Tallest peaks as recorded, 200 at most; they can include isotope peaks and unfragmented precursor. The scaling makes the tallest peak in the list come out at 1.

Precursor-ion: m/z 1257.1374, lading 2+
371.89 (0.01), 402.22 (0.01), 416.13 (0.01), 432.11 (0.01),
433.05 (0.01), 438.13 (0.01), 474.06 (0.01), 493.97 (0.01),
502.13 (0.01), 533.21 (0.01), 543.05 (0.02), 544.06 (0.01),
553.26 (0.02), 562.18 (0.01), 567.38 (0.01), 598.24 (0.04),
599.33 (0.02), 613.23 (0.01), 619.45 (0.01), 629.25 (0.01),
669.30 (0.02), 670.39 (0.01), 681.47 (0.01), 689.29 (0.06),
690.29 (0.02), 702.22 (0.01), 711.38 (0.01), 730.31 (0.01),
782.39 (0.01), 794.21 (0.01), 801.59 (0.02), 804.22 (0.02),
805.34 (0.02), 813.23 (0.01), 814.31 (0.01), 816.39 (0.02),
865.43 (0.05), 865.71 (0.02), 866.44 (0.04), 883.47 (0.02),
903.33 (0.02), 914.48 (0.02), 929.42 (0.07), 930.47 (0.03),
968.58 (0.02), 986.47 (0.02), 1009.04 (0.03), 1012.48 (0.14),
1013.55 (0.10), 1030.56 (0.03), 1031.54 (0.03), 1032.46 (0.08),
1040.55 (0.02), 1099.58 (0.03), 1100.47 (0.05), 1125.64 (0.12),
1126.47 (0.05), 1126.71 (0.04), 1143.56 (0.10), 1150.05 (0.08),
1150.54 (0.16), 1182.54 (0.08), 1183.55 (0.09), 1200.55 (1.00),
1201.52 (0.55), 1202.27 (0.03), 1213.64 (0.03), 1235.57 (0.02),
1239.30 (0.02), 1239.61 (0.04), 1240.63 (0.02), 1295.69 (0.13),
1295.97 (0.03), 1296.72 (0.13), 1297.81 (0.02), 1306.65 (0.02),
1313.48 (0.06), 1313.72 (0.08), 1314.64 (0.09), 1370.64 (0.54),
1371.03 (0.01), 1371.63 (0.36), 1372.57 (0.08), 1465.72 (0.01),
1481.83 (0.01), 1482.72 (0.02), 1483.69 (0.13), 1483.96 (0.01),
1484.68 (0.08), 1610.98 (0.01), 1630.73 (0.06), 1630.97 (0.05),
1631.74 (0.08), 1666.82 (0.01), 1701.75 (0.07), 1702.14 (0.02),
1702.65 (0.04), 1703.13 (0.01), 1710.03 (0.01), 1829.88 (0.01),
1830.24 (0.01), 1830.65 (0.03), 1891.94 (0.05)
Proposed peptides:
  TLPSVWQAFIGLPAEVDGAEQER - 99%
Formula: C113H173N29O36
Theoretical neutral mass: 2512.2598 Da
Mass error: +0.2 ppm
Bond coverage: 10 of 22
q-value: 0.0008
Precursor neutral mass: 2512.260 Da
Ion assignments: 689.29 -> y6, 690.29 -> y6 iso1, 816.39 -> y15^2+, 865.43 -> b8-H2O, 903.33 -> y8, 1012.48 -> b9-H2O, 1030.56 -> b9, 1032.46 -> y9, 1125.64 -> b10-H2O, 1143.56 -> b10, 1150.54 -> y21^2+, 1183.55 -> b11-NH3, 1200.55 -> y11, 1201.52 -> y11 iso1, 1295.69 -> b12-H2O, 1296.72 -> b12-NH3, 1297.81 -> b12-NH3 iso1, 1313.48 -> y12, 1313.72 -> b12, 1370.64 -> y13, 1481.83 -> b14, 1483.69 -> y14, 1630.73 -> y15, 1701.75 -> y16

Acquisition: Sample details: organism: Sulfobacillus thermosulfidooxidans; strain: DSM 9293; genome: GCF_900176145.1; material: planktonic cells. Protease: trypsin. The measurements were made on LTQ Orbitrap Elite. Low-resolution MS/MS; allow 0.5 m/z on fragment masses.